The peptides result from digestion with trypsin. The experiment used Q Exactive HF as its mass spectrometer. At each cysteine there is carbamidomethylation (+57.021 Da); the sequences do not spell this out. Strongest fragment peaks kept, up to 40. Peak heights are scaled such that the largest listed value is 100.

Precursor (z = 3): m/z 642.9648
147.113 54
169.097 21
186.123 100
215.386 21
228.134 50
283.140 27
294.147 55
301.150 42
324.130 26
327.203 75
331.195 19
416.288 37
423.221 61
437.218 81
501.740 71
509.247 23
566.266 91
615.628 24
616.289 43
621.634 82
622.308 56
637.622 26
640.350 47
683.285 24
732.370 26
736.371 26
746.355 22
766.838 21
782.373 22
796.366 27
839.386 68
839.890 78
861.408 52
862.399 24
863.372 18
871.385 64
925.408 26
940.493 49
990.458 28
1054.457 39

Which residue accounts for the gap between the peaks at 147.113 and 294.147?
The spacing of 147.034 matches methionine (M) with oxidation, whose residue mass is 147.035.

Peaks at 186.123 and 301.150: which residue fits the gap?
Gap of 115.027 observed, consistent with residue mass 115.027 for aspartate (D).

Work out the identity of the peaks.
y1 (147.113) | b2-NH3 (169.097) | b2 (186.123) | internal-LN (228.134) | b3-H2O (283.140) | y2 (294.147) | b3 (301.150) | internal-DAH (324.130) | y3-CH4SO (331.195) | b8(2+) (437.218) | b9(2+) (501.740) | b5 (509.247) | b10(2+) (566.266) | precursor-CH4SO(3+) (621.634) | y5 (683.285) | y6-CH4SO (732.370) | b7 (736.371) | b13(2+) (766.838) | y6 (796.366) | y14-CH4SO(2+) (839.386) | y14-CH4SO(2+) isotope (839.890) | y7-CH4SO (861.408) | y14(2+) (871.385) | y7 (925.408) | y8-CH4SO (990.458) | y8 (1054.457)

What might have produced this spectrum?
GKDAHLNHEELCQTM(+15.99)K
Probability correct: 99%
Close rivals: none in contention

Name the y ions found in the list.
y1, y2, y5, y6, y7, y8 and y14.